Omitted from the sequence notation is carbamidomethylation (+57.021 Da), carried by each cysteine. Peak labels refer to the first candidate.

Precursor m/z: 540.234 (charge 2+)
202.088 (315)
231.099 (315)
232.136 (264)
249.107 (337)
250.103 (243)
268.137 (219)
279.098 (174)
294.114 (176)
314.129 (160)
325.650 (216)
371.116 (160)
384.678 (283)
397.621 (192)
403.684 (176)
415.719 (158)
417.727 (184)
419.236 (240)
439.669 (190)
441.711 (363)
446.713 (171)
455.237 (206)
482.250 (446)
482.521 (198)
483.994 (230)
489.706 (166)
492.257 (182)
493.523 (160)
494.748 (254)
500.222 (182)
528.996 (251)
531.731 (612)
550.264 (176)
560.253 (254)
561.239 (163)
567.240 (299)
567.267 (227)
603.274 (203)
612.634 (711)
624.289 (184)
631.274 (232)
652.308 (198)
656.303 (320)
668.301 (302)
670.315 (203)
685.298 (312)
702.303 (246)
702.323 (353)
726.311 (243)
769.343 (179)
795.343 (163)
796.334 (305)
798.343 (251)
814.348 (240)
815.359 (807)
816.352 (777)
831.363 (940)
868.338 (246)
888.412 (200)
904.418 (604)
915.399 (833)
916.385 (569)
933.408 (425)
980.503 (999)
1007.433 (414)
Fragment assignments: 249.107 is y2 +TE, 815.359 is y8, 916.385 is y9 +T, 560.253 is b5, 631.274 is b6 +A, 702.323 is b7 +A, 831.363 is b8 +E, 231.099 is y2-H2O, 531.731 is parent-NH3²⁺
Candidate peptides:
1) YTTGHAAETE, 0.99
Chemical formula: C45H66N12O19; Observed mass: 1078.453 Da; Residues whose order the peaks leave open: T3-H5, T9-E10

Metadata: Organism of origin: Caulobacter vibrioides NA1000. The sample: strain: NA1000; medium: PYE. Protein cleavage by trypsin. MS instrument: timsTOF Pro.